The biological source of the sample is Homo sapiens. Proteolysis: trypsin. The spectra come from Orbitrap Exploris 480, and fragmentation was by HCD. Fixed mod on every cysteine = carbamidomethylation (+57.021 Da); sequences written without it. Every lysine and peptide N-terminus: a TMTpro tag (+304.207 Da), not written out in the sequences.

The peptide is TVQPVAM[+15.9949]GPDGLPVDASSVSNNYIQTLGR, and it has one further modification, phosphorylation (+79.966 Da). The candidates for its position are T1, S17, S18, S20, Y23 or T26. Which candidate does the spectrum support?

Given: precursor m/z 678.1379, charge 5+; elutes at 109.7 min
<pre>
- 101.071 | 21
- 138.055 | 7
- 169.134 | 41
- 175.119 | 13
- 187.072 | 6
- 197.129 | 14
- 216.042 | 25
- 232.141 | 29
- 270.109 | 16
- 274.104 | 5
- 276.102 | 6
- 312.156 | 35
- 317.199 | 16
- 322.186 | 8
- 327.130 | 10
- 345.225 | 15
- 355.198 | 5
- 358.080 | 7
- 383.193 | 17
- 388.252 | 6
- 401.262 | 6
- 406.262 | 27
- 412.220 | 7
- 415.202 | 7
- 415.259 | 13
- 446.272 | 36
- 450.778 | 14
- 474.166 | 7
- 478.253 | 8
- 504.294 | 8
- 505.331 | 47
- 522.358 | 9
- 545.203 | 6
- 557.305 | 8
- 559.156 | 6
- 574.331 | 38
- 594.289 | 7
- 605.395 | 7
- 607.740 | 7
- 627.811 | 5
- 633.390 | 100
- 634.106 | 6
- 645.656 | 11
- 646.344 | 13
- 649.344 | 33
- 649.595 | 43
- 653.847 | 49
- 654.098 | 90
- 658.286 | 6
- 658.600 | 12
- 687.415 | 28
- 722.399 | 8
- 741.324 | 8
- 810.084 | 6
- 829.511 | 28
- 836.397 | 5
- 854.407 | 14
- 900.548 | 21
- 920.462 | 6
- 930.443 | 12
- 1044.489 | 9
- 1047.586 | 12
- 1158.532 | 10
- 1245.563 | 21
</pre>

The site is Y23, and the peptide is written TVQPVAM[+15.9949]GPDGLPVDASSVSNNY[+79.9663]IQTLGR. Agreement with y7 at 930.443, y8 at 1044.489 and y9 at 1158.532 is found for Y23 but not for S20. Supporting ion data: y4 at 446.272, y5 at 574.331 and y6 at 687.415. Fit: Y23, not T26. ion(s): y7 at 930.443, y9 at 1158.532 and y10 at 1245.563 | fits: Y23 | does not fit: S18.

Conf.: 0.99
Annotation: 101.071: Q immonium, 169.134: int PV-28, 175.119: y1, 187.072: int DA, 197.129: int PV, 216.042: Y(ph) immonium, 232.141: y2, 270.109: int GPD, 274.104: int DAS, 276.102: int AM[+15.9949]G, 312.156: int PVD, 327.130: int GPDG, 345.225: y3, 358.080: int NY[+79.9663], 383.193: int PDGL, 406.262: b1, 415.202: int PVAM[+15.9949], 446.272: y4, 505.331: b2, 557.305: y5-17, 559.156: int SNNY[+79.9663], 574.331: y5, 605.395: a3, 633.390: b3, 687.415: y6, 829.511: b5, 900.548: b6, 930.443: y7, 1044.489: y8, 1047.586: b7, 1158.532: y9, 1245.563: y10